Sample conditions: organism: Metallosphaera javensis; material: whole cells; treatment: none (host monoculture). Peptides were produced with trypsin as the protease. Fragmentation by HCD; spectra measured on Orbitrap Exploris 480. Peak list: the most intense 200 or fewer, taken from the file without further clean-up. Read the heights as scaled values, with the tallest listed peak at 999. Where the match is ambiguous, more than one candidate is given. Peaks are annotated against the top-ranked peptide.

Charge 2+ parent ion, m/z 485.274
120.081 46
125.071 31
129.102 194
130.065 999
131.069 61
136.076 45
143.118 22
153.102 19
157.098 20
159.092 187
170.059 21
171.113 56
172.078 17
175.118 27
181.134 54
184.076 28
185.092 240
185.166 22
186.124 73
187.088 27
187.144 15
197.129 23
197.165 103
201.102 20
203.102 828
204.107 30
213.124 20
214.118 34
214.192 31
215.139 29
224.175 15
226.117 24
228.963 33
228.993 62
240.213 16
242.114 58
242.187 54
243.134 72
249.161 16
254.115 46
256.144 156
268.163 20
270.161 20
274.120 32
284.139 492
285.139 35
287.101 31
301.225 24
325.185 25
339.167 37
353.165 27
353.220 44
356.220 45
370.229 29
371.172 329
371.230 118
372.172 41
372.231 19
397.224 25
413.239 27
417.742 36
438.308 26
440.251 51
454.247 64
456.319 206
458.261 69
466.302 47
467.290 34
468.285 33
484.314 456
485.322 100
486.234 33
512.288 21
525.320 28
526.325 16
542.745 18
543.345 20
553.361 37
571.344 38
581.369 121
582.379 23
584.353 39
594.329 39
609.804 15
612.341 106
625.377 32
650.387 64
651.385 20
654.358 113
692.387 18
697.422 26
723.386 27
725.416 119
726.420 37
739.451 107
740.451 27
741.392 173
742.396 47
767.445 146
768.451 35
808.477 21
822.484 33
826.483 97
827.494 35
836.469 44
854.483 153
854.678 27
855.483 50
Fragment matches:
m/z 203.102: y2 +SP
m/z 242.187: b2 +KL
m/z 371.230: b3 +E
m/z 581.369: b5 +IP
m/z 767.445: b6 +W
m/z 854.483: b7 +S
m/z 185.092: y2-H2O
m/z 371.172: y3-H2O
m/z 224.175: b2-H2O
m/z 353.220: b3-H2O
m/z 466.302: b4-H2O
m/z 467.290: b4-NH3
m/z 836.469: b7-H2O
m/z 214.192: a2
m/z 739.451: a6
m/z 826.483: a7
m/z 356.220: int LEI
m/z 397.224: int IPW
m/z 159.092: imm. W
m/z 204.107: y2 iso1
m/z 372.172: y3-H2O iso1
m/z 372.231: b3 iso1
m/z 740.451: a6 iso1
m/z 768.451: b6 iso1
m/z 855.483: b7 iso1
Best match: KLEIPWSP
Confidence: 98%
PTMs: none; Intensity explained: 34%; Backbone bonds with an ion: 5 of 7; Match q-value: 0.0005; Observed mass: 968.533 Da